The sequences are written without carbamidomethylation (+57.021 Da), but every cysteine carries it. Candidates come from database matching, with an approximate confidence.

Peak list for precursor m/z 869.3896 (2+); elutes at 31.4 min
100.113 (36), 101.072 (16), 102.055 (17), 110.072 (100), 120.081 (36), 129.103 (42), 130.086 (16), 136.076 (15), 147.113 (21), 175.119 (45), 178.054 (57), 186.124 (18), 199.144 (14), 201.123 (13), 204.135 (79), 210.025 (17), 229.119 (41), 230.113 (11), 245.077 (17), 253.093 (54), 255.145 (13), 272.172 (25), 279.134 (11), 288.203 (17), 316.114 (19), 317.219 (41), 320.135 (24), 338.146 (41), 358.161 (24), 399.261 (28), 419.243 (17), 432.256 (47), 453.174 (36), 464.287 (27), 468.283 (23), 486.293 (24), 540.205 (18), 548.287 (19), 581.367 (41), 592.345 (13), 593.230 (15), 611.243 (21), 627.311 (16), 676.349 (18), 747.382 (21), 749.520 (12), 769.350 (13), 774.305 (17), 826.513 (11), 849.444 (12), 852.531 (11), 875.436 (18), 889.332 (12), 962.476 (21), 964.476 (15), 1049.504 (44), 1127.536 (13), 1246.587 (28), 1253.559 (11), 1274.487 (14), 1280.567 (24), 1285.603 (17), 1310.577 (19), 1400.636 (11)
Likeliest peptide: AEHDSAYDQEQFLGK
P(correct): 99%
Other contenders: nothing close
Modifications: none | Theoretical neutral mass: 1736.7642 Da | Backbone bonds with an ion: 12 of 14 | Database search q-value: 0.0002 | Source protein: EF-hand domain-containing protein (BOX15_Mlig031539g2, A0A267GKA7) | Species: Macrostomum lignano | Precursor neutral mass: 1736.765 Da | Stretches of unproven order: A1-E2, Q9-E10
Explained peaks:
100.113 36 unassigned
101.072 16 Q immonium
102.055 17 E immonium
110.072 100 H immonium
120.081 36 F immonium
129.103 42 y1-H2O
130.086 16 y1-NH3
136.076 15 Y immonium
147.113 21 y1
175.119 45 unassigned
178.054 57 unassigned
186.124 18 y2-H2O
199.144 14 unassigned
201.123 13 unassigned
204.135 79 y2
210.025 17 unassigned
229.119 41 unassigned
230.113 11 unassigned
245.077 17 unassigned
253.093 54 unassigned
255.145 13 unassigned
272.172 25 unassigned
279.134 11 unassigned
288.203 17 unassigned
316.114 19 unassigned
317.219 41 y3
320.135 24 b3-H2O
338.146 41 b3
358.161 24 unassigned
399.261 28 unassigned
419.243 17 unassigned
432.256 47 unassigned
453.174 36 b4
464.287 27 y4
468.283 23 unassigned
486.293 24 unassigned
540.205 18 b5
548.287 19 unassigned
581.367 41 unassigned
592.345 13 y5
593.230 15 b6-H2O
611.243 21 b6
627.311 16 unassigned
676.349 18 unassigned
747.382 21 unassigned
749.520 12 unassigned
769.350 13 y13 2+
774.305 17 b7
826.513 11 unassigned
849.444 12 y7
852.531 11 unassigned
875.436 18 unassigned
889.332 12 b8
962.476 21 unassigned
964.476 15 y8
1049.504 44 unassigned
1127.536 13 y9
1246.587 28 unassigned
1253.559 11 unassigned
1274.487 14 b11
1280.567 24 unassigned
1285.603 17 y11
1310.577 19 unassigned
1400.636 11 y12

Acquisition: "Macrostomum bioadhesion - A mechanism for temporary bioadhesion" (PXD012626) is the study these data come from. The sample was prepared from Macrostomum lignano. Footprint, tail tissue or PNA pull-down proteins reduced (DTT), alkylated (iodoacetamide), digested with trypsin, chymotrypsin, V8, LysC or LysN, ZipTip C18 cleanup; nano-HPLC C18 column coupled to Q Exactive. Recorded for this sample: strain: DV1; material: tail tissue; extract: deglycosylated. The proteins were cleaved with trypsin. Which instrument and fragmentation? Q Exactive and HCD.